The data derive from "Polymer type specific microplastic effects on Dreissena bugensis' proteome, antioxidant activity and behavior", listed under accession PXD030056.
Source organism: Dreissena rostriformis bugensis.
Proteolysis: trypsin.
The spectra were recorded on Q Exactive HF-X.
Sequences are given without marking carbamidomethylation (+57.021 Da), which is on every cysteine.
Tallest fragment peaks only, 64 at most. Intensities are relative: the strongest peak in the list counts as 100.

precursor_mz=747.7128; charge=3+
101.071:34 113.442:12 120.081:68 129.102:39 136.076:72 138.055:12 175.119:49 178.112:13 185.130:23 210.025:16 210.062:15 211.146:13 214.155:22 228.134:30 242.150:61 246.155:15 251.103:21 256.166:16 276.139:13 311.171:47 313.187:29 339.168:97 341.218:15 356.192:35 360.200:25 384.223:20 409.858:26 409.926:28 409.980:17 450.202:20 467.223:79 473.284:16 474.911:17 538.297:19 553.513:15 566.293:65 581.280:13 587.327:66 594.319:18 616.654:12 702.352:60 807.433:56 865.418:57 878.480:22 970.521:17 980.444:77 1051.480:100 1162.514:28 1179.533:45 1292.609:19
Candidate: [-17.0265]-QNLQVQLAALQADYDNLNAR
How sure: firm, 99%
Mods: cyclisation to pyroglutamate on the N-terminus | Precursor error: -0.9 ppm | Intensity explained: 77% | Bonds covered: 16 of 19 | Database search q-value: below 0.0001 | Order not fixed by the main ion series: Q1-L3, Q6-L7
Matched peaks:
101.071 34 immonium Q
113.442 12 none
120.081 68 none
129.102 39 none
136.076 72 immonium Y
138.055 12 none
175.119 49 y1
178.112 13 none
185.130 23 internal LA
210.025 16 none
210.062 15 none
211.146 13 none
214.155 22 internal LQ-CO
228.134 30 internal NL
242.150 61 internal LQ
246.155 15 y2
251.103 21 none
256.166 16 internal LAA
276.139 13 none
311.171 47 a3
313.187 29 internal QLA
339.168 97 b3
341.218 15 internal LQV
356.192 35 internal NLQ
360.200 25 y3
384.223 20 internal QLAA
409.858 26 none
409.926 28 none
409.980 17 none
450.202 20 b4-NH3
467.223 79 b4
473.284 16 y4
474.911 17 none
538.297 19 a5
553.513 15 none
566.293 65 b5
581.280 13 none
587.327 66 y5
594.319 18 none
616.654 12 none
702.352 60 y6
807.433 56 b7
865.418 57 y7
878.480 22 b8
970.521 17 none
980.444 77 y8
1051.480 100 y9
1162.514 28 y10-NH3
1179.533 45 y10
1292.609 19 y11